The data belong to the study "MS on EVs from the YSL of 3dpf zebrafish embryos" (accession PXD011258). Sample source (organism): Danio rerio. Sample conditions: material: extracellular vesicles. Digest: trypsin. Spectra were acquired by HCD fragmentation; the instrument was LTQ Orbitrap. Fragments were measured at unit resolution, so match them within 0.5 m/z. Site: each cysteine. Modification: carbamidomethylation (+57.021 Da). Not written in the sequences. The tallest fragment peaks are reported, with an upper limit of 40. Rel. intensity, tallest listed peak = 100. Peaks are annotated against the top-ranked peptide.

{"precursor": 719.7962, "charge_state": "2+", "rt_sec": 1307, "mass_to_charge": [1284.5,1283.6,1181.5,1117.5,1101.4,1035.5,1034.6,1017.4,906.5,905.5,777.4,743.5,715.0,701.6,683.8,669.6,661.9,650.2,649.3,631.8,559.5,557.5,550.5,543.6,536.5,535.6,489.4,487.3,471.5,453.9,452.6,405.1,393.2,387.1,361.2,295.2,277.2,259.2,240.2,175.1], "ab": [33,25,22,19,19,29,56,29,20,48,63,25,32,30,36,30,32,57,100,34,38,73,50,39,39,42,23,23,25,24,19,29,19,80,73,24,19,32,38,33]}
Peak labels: 175.1 [y1]; 361.2 [y2]; 489.4 [y3]; 649.3 [y4]; 777.4 [y5]; 905.5 [y6]; 1034.6 [y7]; 1181.5 [y8]; 405.1 [b3]; 1017.4 [y7-NH3]; 240.2 [b2-H2O]; 387.1 [b3-H2O]; 906.5 [y6 13C]; 1035.5 [y7 13C]
Matches:
* EQM(+15.99)EQQCQWR | confident
PTMs: oxidation on M3
Elemental formula: C57H87N19O21S2
Calculated mass: 1437.5765 Da
Precursor error: +0.9 ppm
Share of listed intensity explained: 43%
Bonds covered: 8 of 9
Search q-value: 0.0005